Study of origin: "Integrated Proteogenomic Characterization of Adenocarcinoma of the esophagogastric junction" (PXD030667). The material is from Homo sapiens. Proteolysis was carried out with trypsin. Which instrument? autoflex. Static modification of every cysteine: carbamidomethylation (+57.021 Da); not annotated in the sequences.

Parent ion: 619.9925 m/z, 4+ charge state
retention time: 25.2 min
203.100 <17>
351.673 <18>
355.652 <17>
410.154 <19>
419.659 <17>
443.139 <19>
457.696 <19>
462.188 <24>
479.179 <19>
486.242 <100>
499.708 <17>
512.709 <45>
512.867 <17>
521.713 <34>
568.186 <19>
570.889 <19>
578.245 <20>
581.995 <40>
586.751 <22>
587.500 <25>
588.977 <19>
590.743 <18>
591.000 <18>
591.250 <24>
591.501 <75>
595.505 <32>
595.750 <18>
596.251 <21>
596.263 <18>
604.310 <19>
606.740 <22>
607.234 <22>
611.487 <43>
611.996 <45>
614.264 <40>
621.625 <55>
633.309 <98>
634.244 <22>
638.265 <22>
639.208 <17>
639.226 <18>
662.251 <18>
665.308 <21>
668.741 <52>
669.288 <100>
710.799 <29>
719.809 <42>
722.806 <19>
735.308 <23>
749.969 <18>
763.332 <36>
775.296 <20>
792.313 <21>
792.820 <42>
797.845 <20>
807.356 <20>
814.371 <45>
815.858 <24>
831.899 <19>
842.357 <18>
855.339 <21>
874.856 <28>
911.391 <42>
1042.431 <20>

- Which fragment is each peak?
  486.242 y4, 633.309 y5 +F, 911.391 y7 +DY, 668.741 y10^2+ +S(ph)EE, 479.179 y11^3+ +V, 512.867 y12^3+ +T, 570.889 y14^3+ +SS, 638.265 b5, 1042.431 b9, 521.713 b9^2+, 669.288 y11-H3PO4^2+, 719.809 y12-H3PO4^2+, 763.332 y13-H3PO4^2+, 462.188 b8-H2O^2+, 512.709 b9-H2O^2+, 792.313 b14-H3PO4^2+, 595.505 precursor-H3PO4^4+

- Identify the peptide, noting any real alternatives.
  1) KPHDCESSTVS(ph)EEDYFSSHR, very high

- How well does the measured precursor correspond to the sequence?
  Computed m/z 619.9982, giving -9.3 ppm error.

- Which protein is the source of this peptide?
  Protein FAM83D (FAM83D, Q9H4H8), residues 359 to 378.

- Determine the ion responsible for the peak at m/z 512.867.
  The annotation at m/z 512.867 is y12^3+, which stands for the last 12 residues (TVSEEDYFSSHR), charge 3+.